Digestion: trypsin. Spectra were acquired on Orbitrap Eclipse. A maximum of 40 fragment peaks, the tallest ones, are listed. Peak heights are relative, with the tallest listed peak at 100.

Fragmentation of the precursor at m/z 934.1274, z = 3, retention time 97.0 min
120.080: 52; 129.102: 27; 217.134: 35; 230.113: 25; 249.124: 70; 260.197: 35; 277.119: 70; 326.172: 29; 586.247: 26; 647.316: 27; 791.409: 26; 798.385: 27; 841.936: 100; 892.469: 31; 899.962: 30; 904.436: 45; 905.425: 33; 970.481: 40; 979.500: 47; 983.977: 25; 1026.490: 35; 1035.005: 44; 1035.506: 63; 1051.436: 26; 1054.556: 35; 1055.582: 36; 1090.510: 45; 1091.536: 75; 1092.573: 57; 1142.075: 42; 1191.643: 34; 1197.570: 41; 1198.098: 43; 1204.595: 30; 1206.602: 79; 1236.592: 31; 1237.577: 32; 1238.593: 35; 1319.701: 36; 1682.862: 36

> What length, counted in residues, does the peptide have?
Peptide length = 25 residues.

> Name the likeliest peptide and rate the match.
EFLQTLEAADPEHQVLSTSTLDDLK
Estimated probability: 0.90

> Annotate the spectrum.
120.08 imm. F, 129.10 y1-H2O, 230.11 internal QT, 249.12 a2, 260.20 y2, 277.12 b2, 791.41 y7, 841.94 y15²⁺, 892.47 y8, 970.48 y18²⁺, 979.50 y9, 1026.49 y19-NH3²⁺, 1035.01 y19²⁺, 1035.51 y19²⁺ iso1, 1090.51 b20-H2O²⁺, 1091.54 y20²⁺, 1092.57 y10, 1142.08 y21²⁺, 1191.64 y11, 1197.57 b11-H2O, 1204.60 b22-H2O²⁺, 1319.70 y12, 1682.86 y15

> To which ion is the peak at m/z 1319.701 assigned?
m/z: 1319.701 | Ion: y12 | Description: the last 12 residues (QVLSTSTLDDLK), charge 1+

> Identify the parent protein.
MIF4G domain-containing protein (TGME49_269180, S8GIM9), residues 2641 to 2665.